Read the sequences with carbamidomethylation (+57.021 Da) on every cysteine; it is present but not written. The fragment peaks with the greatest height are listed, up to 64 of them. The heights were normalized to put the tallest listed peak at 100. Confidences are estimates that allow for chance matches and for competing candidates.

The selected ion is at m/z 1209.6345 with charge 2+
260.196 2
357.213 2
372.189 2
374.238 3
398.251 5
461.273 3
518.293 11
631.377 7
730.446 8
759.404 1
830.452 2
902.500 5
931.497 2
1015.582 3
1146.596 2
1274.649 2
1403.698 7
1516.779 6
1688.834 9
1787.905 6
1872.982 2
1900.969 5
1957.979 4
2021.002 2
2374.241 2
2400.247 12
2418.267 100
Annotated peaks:
  260.196 y2
  374.238 y3
  461.273 y4
  518.293 y5
  631.377 y6
  730.446 y7
  902.500 y9
  1015.582 y10
  2021.002 y19
  398.251 b4
  759.404 b7
  830.452 b8
  931.497 b9
  1146.596 b11
  1274.649 b12
  1403.698 b13
  1516.779 b14
  1688.834 b16
  1787.905 b17
  1900.969 b18
  1957.979 b19
  357.213 y3-NH3
  1872.982 a18
  2418.267 prec
  372.189 internal LGSN
First choice: GALRPYTATTNQELGDVLGSNIK (0.99)
Mods: none | Elemental formula: C104H172N30O36 | Explained intensity: 93% | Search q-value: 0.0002 | Protein: Glucose/ribitol dehydrogenase family protein (sdr-1, A0A060HH82) | Protein positions: 530-552 | Protein's organism: Nitrososphaera viennensis | Precursor neutral mass: 2417.254 Da

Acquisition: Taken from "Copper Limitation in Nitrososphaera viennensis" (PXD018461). Sample species: Nitrososphaera viennensis EN76. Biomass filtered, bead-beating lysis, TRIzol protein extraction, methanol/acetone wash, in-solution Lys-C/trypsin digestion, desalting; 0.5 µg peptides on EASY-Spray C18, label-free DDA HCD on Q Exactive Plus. The sample: strain: EN76; material: cells; treatment: copper limitation (TETA chelator); time: 13 days; extract: TRIzol protein extract. Protease: trypsin. Spectrometer: Q Exactive Plus. Note that fragments of known charge are reported as if singly charged.